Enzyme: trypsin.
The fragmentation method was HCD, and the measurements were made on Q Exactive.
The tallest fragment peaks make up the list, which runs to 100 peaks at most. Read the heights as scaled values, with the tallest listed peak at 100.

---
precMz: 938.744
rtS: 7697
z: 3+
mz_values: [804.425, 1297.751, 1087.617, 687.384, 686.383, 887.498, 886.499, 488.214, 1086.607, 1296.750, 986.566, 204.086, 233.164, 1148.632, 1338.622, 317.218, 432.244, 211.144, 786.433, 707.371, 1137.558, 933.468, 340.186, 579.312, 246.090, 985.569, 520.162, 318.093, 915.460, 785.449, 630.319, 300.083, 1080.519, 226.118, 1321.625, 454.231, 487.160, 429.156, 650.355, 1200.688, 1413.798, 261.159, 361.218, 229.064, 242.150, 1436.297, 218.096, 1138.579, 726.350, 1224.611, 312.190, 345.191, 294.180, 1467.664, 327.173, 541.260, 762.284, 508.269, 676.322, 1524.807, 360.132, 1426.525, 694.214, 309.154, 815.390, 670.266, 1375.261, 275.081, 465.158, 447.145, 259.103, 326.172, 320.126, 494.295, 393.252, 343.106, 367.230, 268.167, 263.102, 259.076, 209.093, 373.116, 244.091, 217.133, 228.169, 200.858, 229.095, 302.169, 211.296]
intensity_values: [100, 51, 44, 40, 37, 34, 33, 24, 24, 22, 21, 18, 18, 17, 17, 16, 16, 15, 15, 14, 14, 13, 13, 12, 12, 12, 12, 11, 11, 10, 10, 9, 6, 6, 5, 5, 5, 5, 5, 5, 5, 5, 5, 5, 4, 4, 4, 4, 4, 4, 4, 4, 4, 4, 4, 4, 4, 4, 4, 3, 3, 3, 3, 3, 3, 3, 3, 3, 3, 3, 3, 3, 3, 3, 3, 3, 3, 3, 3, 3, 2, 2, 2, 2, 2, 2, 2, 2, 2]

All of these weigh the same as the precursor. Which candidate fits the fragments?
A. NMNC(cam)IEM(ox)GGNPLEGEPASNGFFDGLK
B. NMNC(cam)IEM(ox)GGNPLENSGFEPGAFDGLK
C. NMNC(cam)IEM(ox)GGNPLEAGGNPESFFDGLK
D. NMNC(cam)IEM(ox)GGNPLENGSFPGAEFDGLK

Which one? B, NMNC(cam)IEM(ox)GGNPLENSGFEPGAFDGLK. In terms of matched b and y ions, the counts are 9 for A, 15 for B, 9 for C and 12 for D.

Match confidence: near certain, 99%
Peak labels: y8 at 804.425, internal-PGAFD at 488.214, y13 at 1338.622, y3 at 317.218, y4 at 432.244, y7 at 707.371, y11 at 1137.558, y9 at 933.468, internal-PLE at 340.186, y5 at 579.312, b2 at 246.090, b4 at 520.162, y9-18 at 915.460, y10 at 1080.519, internal-PGA at 226.118, y13-17 at 1321.625, internal-NPLE at 454.231, y6 at 650.355, b2-17 at 229.064, a2 at 218.096, y7-18^2+ at 345.191, y14 at 1467.664, internal-PLENS at 541.260, b6 at 762.284, b3 at 360.132, internal-NSG at 259.103, internal-FDG at 320.126, b3-17 at 343.106, internal-GGN at 229.095